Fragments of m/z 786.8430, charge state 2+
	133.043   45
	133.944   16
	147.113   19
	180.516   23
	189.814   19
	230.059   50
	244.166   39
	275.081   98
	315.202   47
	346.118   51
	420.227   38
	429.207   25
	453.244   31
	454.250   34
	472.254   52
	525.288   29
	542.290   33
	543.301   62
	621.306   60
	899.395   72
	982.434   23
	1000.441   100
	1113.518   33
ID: C[Carbamidomethyl]NANLTYDSNC[Carbamidomethyl]LK (prob. 99%)
Modifications: carbamidomethylation on C1 and carbamidomethylation on C11; Chemical formula: C63H101N19O24S2; Error: +0.4 ppm; Matched intensity: 54%; Cleavages seen: 8 of 12; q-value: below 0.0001; Protein's organism: Saccharomyces cerevisiae
Interpreted peaks:
1000.441,y8
275.081,b2
899.395,y7
621.306,y5
346.118,b3
133.043,a1
420.227,y3
1113.518,y9
982.434,y8-H2O
147.113,y1

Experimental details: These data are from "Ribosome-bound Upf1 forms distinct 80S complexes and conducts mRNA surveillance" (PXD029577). This sample is of Saccharomyces cerevisiae origin. Conditions of this sample: method: Orbitrap Fusion Lumos, C-terminal FLAG tag dataset. Proteolytic enzyme: trypsin.